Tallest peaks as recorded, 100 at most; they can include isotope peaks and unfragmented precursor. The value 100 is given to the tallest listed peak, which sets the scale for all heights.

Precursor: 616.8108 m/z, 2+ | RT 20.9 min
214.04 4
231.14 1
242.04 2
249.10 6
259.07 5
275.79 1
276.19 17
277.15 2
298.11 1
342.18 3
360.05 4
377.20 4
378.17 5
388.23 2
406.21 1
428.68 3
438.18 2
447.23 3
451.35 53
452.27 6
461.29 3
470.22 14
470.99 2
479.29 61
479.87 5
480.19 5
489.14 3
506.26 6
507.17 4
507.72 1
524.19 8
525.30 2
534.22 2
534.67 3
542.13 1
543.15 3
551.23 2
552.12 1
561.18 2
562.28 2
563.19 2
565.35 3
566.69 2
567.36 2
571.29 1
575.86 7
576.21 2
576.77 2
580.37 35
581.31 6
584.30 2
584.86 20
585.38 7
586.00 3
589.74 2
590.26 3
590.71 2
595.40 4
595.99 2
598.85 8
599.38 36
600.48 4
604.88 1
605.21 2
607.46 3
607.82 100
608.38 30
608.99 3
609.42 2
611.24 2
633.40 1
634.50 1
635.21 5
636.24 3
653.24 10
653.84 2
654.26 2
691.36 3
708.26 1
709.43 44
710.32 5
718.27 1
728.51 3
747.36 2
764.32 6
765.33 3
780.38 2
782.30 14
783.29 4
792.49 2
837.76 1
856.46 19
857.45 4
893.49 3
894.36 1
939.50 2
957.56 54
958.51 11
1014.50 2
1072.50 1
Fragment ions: 451.35 is y1+ +K[TMTpro], 580.37 is y2+ +E, 709.43 is y3+ +E, 856.46 is y4+ +M[Oxidation], 957.56 is y5+ +T, 479.29 is y5++, 276.19 is b2+ +FQ, 377.20 is b3+ +T, 524.19 is b4+ +M[Oxidation], 653.24 is b5+ +E, 782.30 is b6+ +E, 691.36 is y3-H2O+, 470.22 is y5-H2O++, 259.07 is b2-NH3+, 506.26 is b4-H2O+, 635.21 is b5-H2O+, 764.32 is b6-H2O+, 607.82 is precursor-H2O++, 452.27 is y1+ M+1, 525.30 is b4+ M+1, 581.31 is y2+ M+1, 710.32 is y3+ M+1, 783.29 is b6+ M+1, 857.45 is y4+ M+1, 958.51 is y5+ M+1
Best hit: FQTM[Oxidation]EEK[TMTpro] (99%)
Modifications: oxidation on M4 and a TMTpro tag on K7 | Molecular formula: C47[13C]7H86N10[15N]2O18S | Error: -0.7 ppm | Explained intensity: 65% | Bond coverage: 5 of 6 | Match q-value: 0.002

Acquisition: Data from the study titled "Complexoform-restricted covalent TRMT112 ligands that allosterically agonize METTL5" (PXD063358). Sample species: Homo sapiens. Ramos cells treated with competitors (50 µM, 3 h) then alkyne probes (10 µM, 1 h); lysate click-conjugated to biotin-azide, streptavidin-enriched, on-bead trypsin digest, TMT labelled, fractionated; C18 nanoLC, Orbitrap MS3-based TMT quantification. The sample: strain: Ramos; material: cells; extract: streptavidin enrichment of probe-labelled proteins (protein-directed ABPP); method: TMT multiplex, MS3, Orbitrap; multiplexed conditions: DMSO or competitors FWG-1A, FWG-1B, FWG-2A, FWG-2B (50 µM, 3 h) followed by alkyne probes FWG-3A, FWG-3B, FWG-4A, FWG-4B (10 µM, 1 h); fraction: 03. Protein cleavage by trypsin. Fragmentation | CID. Fragment tolerance: 0.5 m/z.